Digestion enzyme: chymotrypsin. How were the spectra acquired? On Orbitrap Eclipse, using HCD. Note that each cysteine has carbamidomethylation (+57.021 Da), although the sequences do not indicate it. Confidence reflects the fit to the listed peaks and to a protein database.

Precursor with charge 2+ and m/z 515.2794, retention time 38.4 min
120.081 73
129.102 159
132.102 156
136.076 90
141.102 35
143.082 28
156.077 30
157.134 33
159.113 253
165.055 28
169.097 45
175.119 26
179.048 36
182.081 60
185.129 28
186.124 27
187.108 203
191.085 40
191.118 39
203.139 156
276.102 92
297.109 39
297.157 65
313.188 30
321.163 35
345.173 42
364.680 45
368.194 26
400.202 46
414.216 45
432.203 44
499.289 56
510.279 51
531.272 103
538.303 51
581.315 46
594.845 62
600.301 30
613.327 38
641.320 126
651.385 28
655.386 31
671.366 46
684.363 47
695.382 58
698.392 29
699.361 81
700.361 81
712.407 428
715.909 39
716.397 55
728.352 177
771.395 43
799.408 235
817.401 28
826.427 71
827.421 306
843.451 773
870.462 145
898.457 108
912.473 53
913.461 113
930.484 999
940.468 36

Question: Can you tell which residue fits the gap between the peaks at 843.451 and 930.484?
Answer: They sit 87.033 apart, and that matches serine (S) (residue mass 87.032).

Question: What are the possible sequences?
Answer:
  VSMGRPAQAL (0.99)

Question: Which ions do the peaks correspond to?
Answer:
930.484: y(9)
843.451: y(8)
712.407: y(7)
827.421: b(8)
159.113: a(2)
187.108: b(2)
203.139: y(2)
132.102: y(1)
870.462: a(9)
913.461: y(9)-NH3
898.457: b(9)
531.272: b(5)
276.102: SMG internal
699.361: b(7)
826.427: y(8)-NH3
297.157: PAQ internal
695.382: y(7)-NH3
499.289: y(5)
912.473: y(9)-H2O
671.366: a(7)
414.216: b(8)²⁺
169.097: b(2)-H2O
432.203: SMGR internal
345.173: MGR internal
655.386: y(6)
313.188: y(3)-H2O
185.129: y(2)-H2O
368.194: PAQA internal

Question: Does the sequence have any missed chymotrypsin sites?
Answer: None were missed.

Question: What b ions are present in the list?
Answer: b2, b5, b7, b8 and b9.